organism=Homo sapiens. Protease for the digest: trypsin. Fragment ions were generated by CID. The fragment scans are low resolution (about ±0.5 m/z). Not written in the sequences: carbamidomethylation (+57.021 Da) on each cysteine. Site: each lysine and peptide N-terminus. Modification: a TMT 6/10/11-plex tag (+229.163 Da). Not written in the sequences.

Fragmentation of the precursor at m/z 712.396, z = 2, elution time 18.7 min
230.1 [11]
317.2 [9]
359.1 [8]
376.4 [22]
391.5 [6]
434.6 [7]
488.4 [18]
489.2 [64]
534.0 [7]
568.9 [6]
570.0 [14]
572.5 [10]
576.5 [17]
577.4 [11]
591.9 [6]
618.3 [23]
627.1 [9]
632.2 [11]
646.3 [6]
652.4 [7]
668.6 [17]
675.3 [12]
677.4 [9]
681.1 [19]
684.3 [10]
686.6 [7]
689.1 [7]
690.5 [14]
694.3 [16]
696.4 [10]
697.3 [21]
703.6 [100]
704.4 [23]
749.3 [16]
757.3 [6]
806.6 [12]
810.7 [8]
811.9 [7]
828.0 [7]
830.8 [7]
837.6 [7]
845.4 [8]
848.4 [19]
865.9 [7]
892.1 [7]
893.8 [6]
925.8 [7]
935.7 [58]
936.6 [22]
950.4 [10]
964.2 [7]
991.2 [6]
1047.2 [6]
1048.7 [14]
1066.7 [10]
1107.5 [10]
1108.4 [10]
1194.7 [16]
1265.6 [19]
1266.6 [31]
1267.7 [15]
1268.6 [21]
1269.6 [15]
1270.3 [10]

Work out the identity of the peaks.
376.4,y1 +K
576.5,y3 +SL
675.3,y4 +V
806.6,y5 +M
935.7,y6 +E
1107.5,y8 +GD
317.2,b1 +S
618.3,b4 +GDE
749.3,b5 +M
848.4,b6 +V
1048.7,b8 +SL
489.2,b3 or y2
703.6,prec-H2O++
936.6,y6 isotope

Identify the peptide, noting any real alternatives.
- SGDEMVSLK - confident

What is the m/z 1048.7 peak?
m/z 1048.7 corresponds to b8, i.e. the first 8 residues (SGDEMVSL), charge 1+.